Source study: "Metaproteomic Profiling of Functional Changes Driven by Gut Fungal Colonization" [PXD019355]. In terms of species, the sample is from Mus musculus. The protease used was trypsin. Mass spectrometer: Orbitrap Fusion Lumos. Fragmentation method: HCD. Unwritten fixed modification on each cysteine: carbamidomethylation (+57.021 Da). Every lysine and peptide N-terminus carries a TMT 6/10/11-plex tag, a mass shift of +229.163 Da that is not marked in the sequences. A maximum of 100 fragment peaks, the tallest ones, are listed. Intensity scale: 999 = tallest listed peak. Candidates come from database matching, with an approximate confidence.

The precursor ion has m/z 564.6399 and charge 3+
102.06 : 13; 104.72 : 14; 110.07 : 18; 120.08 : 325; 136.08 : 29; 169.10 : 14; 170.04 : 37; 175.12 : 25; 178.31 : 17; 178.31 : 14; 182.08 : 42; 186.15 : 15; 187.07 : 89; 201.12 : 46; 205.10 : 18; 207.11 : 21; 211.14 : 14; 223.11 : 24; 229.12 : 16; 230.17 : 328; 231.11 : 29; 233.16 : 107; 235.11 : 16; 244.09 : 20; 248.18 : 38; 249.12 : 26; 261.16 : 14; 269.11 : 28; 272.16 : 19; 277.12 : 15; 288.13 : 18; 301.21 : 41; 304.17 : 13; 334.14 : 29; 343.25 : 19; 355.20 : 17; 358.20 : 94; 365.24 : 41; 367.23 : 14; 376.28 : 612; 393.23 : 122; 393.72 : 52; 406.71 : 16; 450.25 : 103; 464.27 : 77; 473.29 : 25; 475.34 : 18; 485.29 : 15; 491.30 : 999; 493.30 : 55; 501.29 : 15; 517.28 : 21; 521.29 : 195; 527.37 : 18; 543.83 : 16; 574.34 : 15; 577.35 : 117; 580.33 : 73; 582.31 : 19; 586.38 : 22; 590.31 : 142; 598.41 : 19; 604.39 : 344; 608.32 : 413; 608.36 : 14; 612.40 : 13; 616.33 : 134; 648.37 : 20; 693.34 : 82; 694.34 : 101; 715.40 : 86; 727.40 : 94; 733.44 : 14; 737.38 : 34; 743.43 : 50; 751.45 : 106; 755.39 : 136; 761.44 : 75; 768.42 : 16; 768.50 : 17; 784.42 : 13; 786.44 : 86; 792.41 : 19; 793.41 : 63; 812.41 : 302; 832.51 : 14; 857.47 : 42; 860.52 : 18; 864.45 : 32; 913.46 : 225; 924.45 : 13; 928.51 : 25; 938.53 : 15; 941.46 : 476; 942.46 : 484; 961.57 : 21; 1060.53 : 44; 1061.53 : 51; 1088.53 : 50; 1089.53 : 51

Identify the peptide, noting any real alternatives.
1. YGASFGEFIDK: 0.99

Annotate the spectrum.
{"y2": 491.30, "y1": 376.28, "b7 isotope": 942.46, "b7": 941.46, "b4": 608.32, "y3": 604.39, "whole tag": 230.17, "F immonium": 120.08, "b6": 812.41, "a7": 913.46, "b3": 521.29, "b4-H2O": 590.31, "b5": 755.39, "b1": 393.23, "internal FI-CO": 233.16, "y4": 751.45, "b2": 450.25, "a5": 727.40, "internal GE": 187.07, "a4": 580.33, "a3": 493.30, "a8 isotope": 1061.53, "b8 isotope": 1089.53, "b8": 1088.53, "internal ID-CO": 201.12, "a8": 1060.53, "a1": 365.24, "b5-H2O": 737.38, "Y immonium": 136.08, "internal FGE": 334.14, "internal EF-CO": 249.12, "y2-H2O": 473.29, "y3-H2O": 586.38, "internal SF-CO": 207.11, "internal FG": 205.10, "internal SF": 235.11, "internal ID": 229.12, "internal EF": 277.12, "y4-H2O++": 367.23, "internal FI": 261.16, "y4-H2O": 733.44, "E immonium": 102.06, "a6": 784.42}

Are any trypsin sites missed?
No, none.

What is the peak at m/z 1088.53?
Ion b8 is the peak at m/z 1088.53: the first 8 residues (YGASFGEF), charge 1+.